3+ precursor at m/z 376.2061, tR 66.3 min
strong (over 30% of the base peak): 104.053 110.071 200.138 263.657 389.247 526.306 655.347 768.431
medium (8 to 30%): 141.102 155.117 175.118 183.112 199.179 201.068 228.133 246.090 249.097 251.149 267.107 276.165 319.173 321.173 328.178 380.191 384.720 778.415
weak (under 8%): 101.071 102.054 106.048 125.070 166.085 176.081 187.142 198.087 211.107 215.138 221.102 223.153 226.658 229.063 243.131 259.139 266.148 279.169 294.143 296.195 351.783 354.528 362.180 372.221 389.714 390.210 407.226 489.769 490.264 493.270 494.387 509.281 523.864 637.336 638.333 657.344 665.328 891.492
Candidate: MNIIEHLTR, probability 99%
PTMs: none
Elemental formula: C48H83N15O14S
Theoretical neutral mass: 1125.5965 Da
Precursor error: +0.0 ppm
Explained intensity: 77%
Residues the ladder does not order: M1-N2
Assigned peaks: {"Imm-M": 104.05, "NI-CO internal": 200.14, "y5": 655.35, "y4": 526.31, "y6": 768.43, "y4 2+": 263.66, "Imm-H": 110.07, "y3": 389.25, "y2": 276.17, "y1": 175.12, "y5-H2O 2+": 319.17, "NI internal": 228.13, "IEH internal": 380.19, "y6 2+": 384.72, "EH-H2O internal": 249.10, "y5 2+": 328.18, "HL internal": 251.15, "EH internal": 267.11, "b2": 246.09, "b2-NH3": 229.06, "y8-NH3 2+": 489.77, "LT internal": 215.14, "y2-NH3": 259.14, "IEH-H2O internal": 362.18, "y5-H2O": 637.34, "IIEH internal": 493.27, "y3-NH3": 372.22, "IE internal": 243.13, "HL-CO internal": 223.15, "y4-NH3": 509.28, "LT-CO internal": 187.14, "Imm-E": 102.05}

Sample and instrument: Digestion was done with trypsin. Acquisition details: instrument Q Exactive, fragmentation HCD.